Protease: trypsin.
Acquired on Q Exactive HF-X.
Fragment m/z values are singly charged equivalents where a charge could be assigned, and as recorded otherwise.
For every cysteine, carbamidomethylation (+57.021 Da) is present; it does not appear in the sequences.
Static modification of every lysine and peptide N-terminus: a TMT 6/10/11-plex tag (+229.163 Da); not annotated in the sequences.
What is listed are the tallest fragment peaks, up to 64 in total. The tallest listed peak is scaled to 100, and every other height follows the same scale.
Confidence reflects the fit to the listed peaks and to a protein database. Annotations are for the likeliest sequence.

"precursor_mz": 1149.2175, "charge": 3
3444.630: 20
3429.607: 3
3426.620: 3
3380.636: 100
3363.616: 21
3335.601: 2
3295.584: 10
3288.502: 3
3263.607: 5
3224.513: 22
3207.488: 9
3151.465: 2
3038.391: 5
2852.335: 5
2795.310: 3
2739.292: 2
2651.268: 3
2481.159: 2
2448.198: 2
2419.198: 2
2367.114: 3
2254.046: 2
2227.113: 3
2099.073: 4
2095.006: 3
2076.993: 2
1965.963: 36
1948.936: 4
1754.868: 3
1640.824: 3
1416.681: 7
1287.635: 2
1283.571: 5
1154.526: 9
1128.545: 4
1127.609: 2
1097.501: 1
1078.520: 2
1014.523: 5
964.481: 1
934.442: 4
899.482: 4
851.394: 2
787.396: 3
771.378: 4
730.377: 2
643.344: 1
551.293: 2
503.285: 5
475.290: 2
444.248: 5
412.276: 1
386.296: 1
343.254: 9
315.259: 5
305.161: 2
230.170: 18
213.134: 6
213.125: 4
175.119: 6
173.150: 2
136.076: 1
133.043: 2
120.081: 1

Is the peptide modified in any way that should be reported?
Yes (oxidation on M3).

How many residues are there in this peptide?
26 residues.

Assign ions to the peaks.
175.119 y1 +R | 551.293 y5 | 771.378 y7 +GY | 934.442 y8 +Y | 1097.501 y9 +Y | 1154.526 y10 +G | 1283.571 y11 +E | 1640.824 y12 +K | 1754.868 y13 +N | 1965.963 y15 +PN | 2095.006 y16 +E | 2739.292 y22 | 343.254 b1 +L | 503.285 b2 +C | 851.394 b6 | 964.481 b7 +L | 1078.520 b8 +N | 305.161 y2-NH3 | 1948.936 y15-NH3 | 2076.993 y16-H2O | 643.344 b4-CH4SO | 730.377 b5-CH4SO | 787.396 b6-CH4SO | 1014.523 b8-CH4SO | 1127.609 b9-CH4SO | 1287.635 b10-CH4SO | 1416.681 b11-CH4SO | 2099.073 b15-CH4SO | 2448.198 b18-CH4SO | 315.259 a1 | 475.290 a2 | 120.081 imm(F) | 133.043 imm(C(cam)) | 136.076 imm(Y) | 230.170 whole tag

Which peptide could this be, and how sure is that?
LCM(ox)GSGLNLCEPNNKEGYYGYTGAFR
Confidence: very high
Close rivals: none found

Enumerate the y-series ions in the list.
y1, y5, y7, y8, y9, y10, y11, y12, y13, y15, y16 and y22.

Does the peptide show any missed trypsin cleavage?
1 altogether: after K15.